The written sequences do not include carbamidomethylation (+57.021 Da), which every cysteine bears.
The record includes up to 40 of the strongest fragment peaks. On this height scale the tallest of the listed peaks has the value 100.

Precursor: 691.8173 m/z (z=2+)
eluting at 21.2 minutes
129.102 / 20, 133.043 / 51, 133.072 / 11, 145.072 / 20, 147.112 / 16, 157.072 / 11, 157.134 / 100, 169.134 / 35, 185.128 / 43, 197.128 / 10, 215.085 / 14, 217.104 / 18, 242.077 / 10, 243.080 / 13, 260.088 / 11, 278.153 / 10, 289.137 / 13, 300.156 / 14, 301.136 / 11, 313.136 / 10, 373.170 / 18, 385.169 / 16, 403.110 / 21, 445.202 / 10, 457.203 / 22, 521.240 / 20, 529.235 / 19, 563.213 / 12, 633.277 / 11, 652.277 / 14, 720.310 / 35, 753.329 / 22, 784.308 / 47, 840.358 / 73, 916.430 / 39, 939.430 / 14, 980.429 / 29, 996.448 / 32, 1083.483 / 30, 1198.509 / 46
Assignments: 147.112 [y1 +K], 278.153 [y2 +M], 521.240 [y4 +NE], 652.277 [y5 +M], 753.329 [y6 +T], 840.358 [y7 +S], 939.430 [y8 +V], 996.448 [y9 +G], 1083.483 [y10 +S], 1198.509 [y11 +D], 185.128 [b2 +AL], 300.156 [b3 +D], 129.102 [y1-H2O], 157.134 [a2], 242.077 [DSG-H2O internal], 260.088 [DSG internal], 373.170 [LDSG internal]
Assignment: ALDSGVSTMNEMK
P(correct): 99%
Mods: none; Chemical formula: C55H95N15O22S2; Calculated mass: 1381.6218 Da; Intensity explained: 51%; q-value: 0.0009; Protein match: Mitochondrial carrier homolog 2 (Mtch2, Q791V5); Location: 207-219; Neutral mass: 1381.620 Da; Termini: one end was not made by the enzyme

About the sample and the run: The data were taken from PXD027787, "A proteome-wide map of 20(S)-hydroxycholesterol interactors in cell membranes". This sample is of Mus musculus origin. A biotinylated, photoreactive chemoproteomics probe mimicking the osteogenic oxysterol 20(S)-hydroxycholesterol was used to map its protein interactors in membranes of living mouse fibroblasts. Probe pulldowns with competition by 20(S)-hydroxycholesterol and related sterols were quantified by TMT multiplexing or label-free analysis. Recorded for this sample: strain: NIH3T3; material: cell lysate; extract: biotinylated 20(S)-hydroxycholesterol probe pulldown. Digested with trypsin. Spectra were acquired by HCD fragmentation.